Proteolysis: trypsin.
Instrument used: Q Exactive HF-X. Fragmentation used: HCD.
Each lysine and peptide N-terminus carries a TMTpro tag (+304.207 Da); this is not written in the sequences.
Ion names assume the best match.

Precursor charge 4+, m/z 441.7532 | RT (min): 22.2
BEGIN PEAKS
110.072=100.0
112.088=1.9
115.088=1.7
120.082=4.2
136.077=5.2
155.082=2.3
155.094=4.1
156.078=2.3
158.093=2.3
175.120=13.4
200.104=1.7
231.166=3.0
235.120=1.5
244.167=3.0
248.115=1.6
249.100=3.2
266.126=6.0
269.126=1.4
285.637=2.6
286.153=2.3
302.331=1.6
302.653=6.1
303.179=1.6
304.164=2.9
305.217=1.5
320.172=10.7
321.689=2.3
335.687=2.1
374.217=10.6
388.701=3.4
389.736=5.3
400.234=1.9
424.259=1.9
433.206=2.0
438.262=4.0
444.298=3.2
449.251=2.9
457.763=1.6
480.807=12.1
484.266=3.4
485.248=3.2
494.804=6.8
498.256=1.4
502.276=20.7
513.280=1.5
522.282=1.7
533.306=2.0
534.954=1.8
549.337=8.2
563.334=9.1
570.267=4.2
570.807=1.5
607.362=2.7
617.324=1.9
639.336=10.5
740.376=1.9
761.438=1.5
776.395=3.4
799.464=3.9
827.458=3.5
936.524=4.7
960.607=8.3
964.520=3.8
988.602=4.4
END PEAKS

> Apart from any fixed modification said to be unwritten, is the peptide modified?
The answer is no.

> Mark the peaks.
| m/z | ion |
|---|---|
| 110.072 | immonium H |
| 112.088 | immonium R-17 |
| 136.077 | immonium Y |
| 155.082 | int(PG) |
| 158.093 | y1-17 |
| 175.120 | y1 |
| 200.104 | int(QA) |
| 231.166 | b1(2+) |
| 266.126 | int(HQ) |
| 286.153 | y2-17 |
| 303.179 | y2 |
| 305.217 | intact tag |
| 320.172 | y5(2+) |
| 374.217 | y3 |
| 388.701 | y6(2+) |
| 389.736 | b4(2+) |
| 438.262 | b5(2+) |
| 484.266 | y4-18 |
| 485.248 | y4-17 |
| 494.804 | b6(2+) |
| 502.276 | y4 |
| 522.282 | y9(2+) |
| 563.334 | b7(2+) |
| 570.807 | y10(2+) |
| 607.362 | b2-17 |
| 639.336 | y5 |
| 761.438 | b4-17 |
| 776.395 | y6 |
| 960.607 | a6 |
| 988.602 | b6 |

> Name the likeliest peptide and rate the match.
RYPGPLHHQAQR
Assignment confidence: near certain

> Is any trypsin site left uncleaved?
The missed-cleavage count is 1, with no cut after R1.

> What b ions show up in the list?
b1, b4, b5, b6 and b7.

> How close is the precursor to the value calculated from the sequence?
Expected m/z 441.7489; deviation +9.8 ppm.